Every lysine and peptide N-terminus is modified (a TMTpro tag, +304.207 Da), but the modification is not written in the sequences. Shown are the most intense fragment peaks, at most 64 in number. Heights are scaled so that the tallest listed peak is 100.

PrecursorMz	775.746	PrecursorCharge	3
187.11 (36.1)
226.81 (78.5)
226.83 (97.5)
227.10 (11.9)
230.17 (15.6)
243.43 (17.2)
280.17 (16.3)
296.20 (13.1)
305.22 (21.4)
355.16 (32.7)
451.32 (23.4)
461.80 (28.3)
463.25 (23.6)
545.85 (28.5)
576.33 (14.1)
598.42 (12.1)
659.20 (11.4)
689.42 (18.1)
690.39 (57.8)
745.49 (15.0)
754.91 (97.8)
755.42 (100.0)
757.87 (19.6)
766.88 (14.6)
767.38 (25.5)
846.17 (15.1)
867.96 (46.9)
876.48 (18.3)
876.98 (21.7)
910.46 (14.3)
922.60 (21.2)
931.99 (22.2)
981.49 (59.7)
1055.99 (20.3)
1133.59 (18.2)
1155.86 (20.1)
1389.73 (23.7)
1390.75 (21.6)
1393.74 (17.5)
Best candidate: ANKPASSDEPEQPSLF (strong, 90%)
Modified residues: only the fixed ones
Molecular formula: C90[13C]14H163N21[15N]4O34
Calculated mass: 2324.2145 Da
Matched intensity: 41%
Measured neutral mass: 2324.216 Da
Peak annotations: {"y4": 463.25, "b3": 922.60, "b3²⁺": 461.80, "b5²⁺": 545.85, "b8²⁺": 690.39, "b9²⁺": 754.91, "b11²⁺": 867.96, "b12²⁺": 931.99, "int. PEQ": 355.16, "whole tag": 305.22, "b9²⁺ iso1": 755.42}

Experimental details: Digestion was done with trypsin. Note that the instrument was Orbitrap Fusion Lumos.